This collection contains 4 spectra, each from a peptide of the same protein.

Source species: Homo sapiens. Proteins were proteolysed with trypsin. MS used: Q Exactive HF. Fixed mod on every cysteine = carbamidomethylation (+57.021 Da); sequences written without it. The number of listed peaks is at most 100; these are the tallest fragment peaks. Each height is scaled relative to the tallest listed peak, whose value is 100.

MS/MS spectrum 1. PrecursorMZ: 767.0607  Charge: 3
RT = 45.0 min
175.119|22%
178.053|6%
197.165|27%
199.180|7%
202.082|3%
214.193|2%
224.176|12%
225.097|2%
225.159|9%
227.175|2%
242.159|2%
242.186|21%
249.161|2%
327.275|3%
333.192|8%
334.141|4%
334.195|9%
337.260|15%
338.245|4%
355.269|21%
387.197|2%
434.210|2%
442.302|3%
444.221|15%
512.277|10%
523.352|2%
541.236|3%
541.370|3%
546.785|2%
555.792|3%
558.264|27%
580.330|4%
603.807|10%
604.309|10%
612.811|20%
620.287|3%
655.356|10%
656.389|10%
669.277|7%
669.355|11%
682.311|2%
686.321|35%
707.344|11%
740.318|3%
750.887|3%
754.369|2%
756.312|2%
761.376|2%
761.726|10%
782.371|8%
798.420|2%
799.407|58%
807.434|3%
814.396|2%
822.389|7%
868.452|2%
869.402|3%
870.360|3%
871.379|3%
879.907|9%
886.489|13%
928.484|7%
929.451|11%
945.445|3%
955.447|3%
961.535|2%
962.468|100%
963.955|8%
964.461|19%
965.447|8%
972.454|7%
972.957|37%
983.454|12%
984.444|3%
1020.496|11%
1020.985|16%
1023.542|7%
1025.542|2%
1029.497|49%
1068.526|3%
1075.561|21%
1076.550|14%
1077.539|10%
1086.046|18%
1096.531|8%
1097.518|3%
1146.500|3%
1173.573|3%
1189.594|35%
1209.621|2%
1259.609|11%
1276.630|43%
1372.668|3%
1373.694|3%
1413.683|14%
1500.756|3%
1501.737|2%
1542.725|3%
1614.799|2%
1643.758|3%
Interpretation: KLISVDTEHSNIYLQNGPDR (very high)
Marked peaks: y(1) (175.12), internal LI-CO (199.18), internal SN (202.08), a(2) (214.19), b(2)-H2O (224.18), internal HS (225.10), b(2)-NH3 (225.16), internal LI (227.18), b(2) (242.19), a(3) (327.28), b(3)-H2O (337.26), b(3)-NH3 (338.25), b(3) (355.27), y(3) (387.20), b(4) (442.30), y(4) (444.22), b(9)++ (512.28), b(5)-H2O (523.35), y(5)-NH3 (541.24), b(5) (541.37), b(10)-H2O++ (546.79), b(10)++ (555.79), y(5) (558.26), b(11)-H2O++ (603.81), b(11)-NH3++ (604.31), b(11)++ (612.81), b(6) (656.39), b(12)++ (669.36), y(6) (686.32), y(12)++ (707.34), b(13)++ (750.89), parent-NH3+++ (761.38), y(7)-NH3 (782.37), b(14)-H2O++ (798.42), y(7) (799.41), b(14)++ (807.43), y(14)++ (822.39), y(15)-NH3++ (871.38), y(15)++ (879.91), b(8) (886.49), b(16)++ (928.48), y(16)++ (929.45), y(8)-NH3 (945.45), y(8) (962.47), y(17)-H2O++ (963.96), y(17)++ (972.96), y(18)-H2O++ (1020.50), y(18)-NH3++ (1020.99), b(9) (1023.54), y(18)++ (1029.50), y(9) (1075.56), y(19)-NH3++ (1077.54), y(19)++ (1086.05), y(10) (1189.59), y(11)-NH3 (1259.61), y(11) (1276.63), y(12) (1413.68), b(13) (1500.76), y(13) (1542.73), y(14) (1643.76)

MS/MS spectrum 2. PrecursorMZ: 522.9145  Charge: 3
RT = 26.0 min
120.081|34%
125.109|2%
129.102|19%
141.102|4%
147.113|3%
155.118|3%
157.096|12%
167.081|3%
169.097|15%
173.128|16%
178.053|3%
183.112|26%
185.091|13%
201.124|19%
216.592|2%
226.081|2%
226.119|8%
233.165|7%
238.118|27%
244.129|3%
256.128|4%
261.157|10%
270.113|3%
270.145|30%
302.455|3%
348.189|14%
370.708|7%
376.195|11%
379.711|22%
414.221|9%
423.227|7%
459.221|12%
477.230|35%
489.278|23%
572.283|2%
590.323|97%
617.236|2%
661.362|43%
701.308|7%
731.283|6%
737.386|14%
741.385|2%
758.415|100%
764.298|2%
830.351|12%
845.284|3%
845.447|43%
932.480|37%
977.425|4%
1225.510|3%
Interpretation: VNKDDEEFIESNK (very high)
Marked peaks: immonium F (120.08), y(1)-H2O (129.10), y(1) (147.11), y(2)-NH3 (244.13), y(2) (261.16), y(3) (348.19), y(4)-H2O (459.22), y(4) (477.23), y(5) (590.32), b(6) (701.31), y(6) (737.39), b(7) (830.35), b(8) (977.43), y(10) (1225.51)
Apparently also in the isolation window: LSSPATLNSR/2 at m/z 523.29, with b(2) (201.12), y(3) (376.20), y(4) (489.28), y(6) (661.36), y(7) (758.42), y(8) (845.45), y(9) (932.48)

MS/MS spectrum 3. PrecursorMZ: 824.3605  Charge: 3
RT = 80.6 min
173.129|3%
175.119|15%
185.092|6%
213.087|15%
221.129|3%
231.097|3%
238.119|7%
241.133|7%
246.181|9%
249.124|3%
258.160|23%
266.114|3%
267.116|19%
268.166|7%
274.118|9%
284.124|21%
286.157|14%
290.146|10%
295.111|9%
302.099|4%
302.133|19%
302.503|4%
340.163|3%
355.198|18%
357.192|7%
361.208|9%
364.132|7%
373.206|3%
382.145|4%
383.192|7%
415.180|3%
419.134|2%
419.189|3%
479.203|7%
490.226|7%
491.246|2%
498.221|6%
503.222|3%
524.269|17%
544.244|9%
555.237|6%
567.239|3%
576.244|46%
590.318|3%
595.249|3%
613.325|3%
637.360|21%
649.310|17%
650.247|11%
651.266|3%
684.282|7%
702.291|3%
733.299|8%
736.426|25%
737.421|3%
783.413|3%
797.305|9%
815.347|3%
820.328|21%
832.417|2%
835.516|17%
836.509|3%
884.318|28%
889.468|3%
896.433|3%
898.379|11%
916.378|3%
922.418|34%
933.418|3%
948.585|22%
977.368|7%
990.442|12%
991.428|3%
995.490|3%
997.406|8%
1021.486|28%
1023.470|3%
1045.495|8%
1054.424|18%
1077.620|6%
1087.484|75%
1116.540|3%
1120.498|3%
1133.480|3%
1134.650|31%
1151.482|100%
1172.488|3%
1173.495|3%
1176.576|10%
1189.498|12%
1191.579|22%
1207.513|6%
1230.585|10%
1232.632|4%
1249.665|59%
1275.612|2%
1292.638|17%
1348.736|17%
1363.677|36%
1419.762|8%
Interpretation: MYSVNGYTFGSLPGLSM(ox)CAEDR (very high)
Marked peaks: y(1) (175.12), a(2) (267.12), internal LPG (268.17), y(2) (290.15), b(2) (295.11), internal GSLP (355.20), b(3)-H2O (364.13), b(3) (382.15), y(3) (419.19), y(4) (490.23), y(10)-CH4SO++ (544.24), y(10)-H2O++ (567.24), y(10)++ (576.24), b(5) (595.25), y(5) (650.25), y(6) (797.31), b(7) (815.35), y(7)-CH4SO (820.33), y(7) (884.32), b(8)-H2O (898.38), b(8) (916.38), y(8) (997.41), y(9) (1054.42), y(10)-CH4SO (1087.48), b(10) (1120.50), y(10)-H2O (1133.48), y(10) (1151.48), b(11)-H2O (1189.50), b(11) (1207.51)

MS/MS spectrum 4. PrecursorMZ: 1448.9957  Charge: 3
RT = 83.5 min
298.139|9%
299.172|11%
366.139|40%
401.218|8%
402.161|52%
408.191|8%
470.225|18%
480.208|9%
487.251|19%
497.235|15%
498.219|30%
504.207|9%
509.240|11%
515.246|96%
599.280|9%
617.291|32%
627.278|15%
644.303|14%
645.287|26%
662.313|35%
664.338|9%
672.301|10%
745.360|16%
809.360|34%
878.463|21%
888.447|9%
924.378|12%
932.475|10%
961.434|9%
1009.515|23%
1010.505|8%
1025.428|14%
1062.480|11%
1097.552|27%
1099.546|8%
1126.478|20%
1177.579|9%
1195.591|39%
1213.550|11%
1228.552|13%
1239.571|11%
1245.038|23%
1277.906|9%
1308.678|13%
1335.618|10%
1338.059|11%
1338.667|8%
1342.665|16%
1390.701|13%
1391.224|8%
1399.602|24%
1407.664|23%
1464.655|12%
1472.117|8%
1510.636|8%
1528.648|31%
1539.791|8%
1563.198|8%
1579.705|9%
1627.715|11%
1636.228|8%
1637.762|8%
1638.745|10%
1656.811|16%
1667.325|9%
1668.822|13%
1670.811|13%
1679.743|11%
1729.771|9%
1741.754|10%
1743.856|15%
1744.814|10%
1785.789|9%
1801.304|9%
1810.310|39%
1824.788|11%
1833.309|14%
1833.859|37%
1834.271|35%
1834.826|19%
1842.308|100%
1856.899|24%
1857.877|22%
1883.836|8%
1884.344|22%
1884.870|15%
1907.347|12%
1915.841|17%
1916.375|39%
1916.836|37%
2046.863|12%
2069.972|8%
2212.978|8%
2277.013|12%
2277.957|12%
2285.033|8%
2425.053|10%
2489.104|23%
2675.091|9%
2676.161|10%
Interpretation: DTANLFPQTSLTLHMWPDTEGTFNVECLTTDHYTGGM(ox)K (very high)
Marked peaks: internal ANL (299.17), b(4) (402.16), y(4) (408.19), a(5) (487.25), b(5)-H2O (497.24), b(5)-NH3 (498.22), y(9)-H2O++ (504.21), y(5) (509.24), b(5) (515.25), b(6)-H2O (644.30), b(6)-NH3 (645.29), b(6) (662.31), y(6) (672.30), y(7)-CH4SO (745.36), y(7) (809.36), y(8) (924.38), y(9)-CH4SO (961.43), y(9) (1025.43), y(10)-CH4SO (1062.48), y(10) (1126.48), y(11) (1239.57), y(22)++ (1245.04), y(23)++ (1338.06), y(12) (1399.60), b(26)-H2O++ (1464.66), y(25)++ (1472.12), y(13)-H2O (1510.64), y(13) (1528.65), b(14) (1539.79), y(14) (1627.72), b(15) (1670.81), y(30)++ (1729.77), y(15) (1741.75), y(32)-H2O++ (1833.31), y(32)++ (1842.31), b(16) (1856.90), y(33)-NH3++ (1907.35), y(33)++ (1915.84), y(18) (2046.86), y(20)-CH4SO (2212.98), y(20) (2277.01), y(22)-CH4SO (2425.05), y(22) (2489.10), y(23) (2675.09)

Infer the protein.
Ceruloplasmin (CP, P00450).

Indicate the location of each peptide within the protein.
KLISVDTEHSNIYLQNGPDR (43-62), MYSVNGYTFGSLPGLSMCAEDR (259-280), DTANLFPQTSLTLHMWPDTEGTFNVECLTTDHYTGGMK (673-710), VNKDDEEFIESNK (945-957).

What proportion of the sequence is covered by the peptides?
Coverage: 93 of 1065 residues, 9%.